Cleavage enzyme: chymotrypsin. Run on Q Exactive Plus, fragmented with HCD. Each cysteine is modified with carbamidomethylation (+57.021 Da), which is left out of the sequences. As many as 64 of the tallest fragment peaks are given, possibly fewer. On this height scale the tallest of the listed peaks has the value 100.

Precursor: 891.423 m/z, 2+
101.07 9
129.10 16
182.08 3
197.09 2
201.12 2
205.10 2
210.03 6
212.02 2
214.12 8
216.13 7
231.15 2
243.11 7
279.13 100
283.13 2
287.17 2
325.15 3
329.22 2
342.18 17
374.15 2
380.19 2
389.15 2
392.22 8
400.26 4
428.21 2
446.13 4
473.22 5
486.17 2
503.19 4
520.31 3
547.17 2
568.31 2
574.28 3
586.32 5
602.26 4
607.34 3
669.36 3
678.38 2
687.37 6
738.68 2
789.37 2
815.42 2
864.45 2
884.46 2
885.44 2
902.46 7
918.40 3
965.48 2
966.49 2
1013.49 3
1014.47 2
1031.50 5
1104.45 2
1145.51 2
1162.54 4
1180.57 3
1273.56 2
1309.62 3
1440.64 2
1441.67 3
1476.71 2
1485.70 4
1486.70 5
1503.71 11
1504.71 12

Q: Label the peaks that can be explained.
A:
- 182.08: y1
- 279.13: y2
- 392.22: y3
- 520.31: y4
- 607.34: y5
- 678.38: y6
- 864.45: y8
- 965.48: y9
- 1180.57: y11
- 1309.62: y12
- 214.12: b2
- 342.18: b3
- 473.22: b4
- 602.26: b5
- 918.40: b8
- 1104.45: b10
- 1503.71: b14
- 197.09: b2-NH3
- 325.15: b3-NH3
- 1485.70: b14-H2O
- 1486.70: b14-NH3
- 216.13: SK internal
- 243.11: NQ internal
- 287.17: ASK internal
- 329.22: SKL internal
- 374.15: NQM internal
- 389.15: QME internal
- 400.26: ASKL internal
- 503.19: NQME internal
- 101.07: Q immonium
- 966.49: y9 iso1
- 1504.71: b14 iso1

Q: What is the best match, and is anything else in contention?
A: VNQMESQTGEASKLPY
Probability correct: 0.99
Close rivals: none in contention

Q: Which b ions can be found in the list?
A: b2, b3, b4, b5, b8, b10 and b14.

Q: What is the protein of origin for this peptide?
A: Ras GTPase-activating-like protein IQGAP1 (IQGAP1, P46940), residues 1099 to 1114.

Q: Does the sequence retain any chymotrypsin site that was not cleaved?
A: No, none.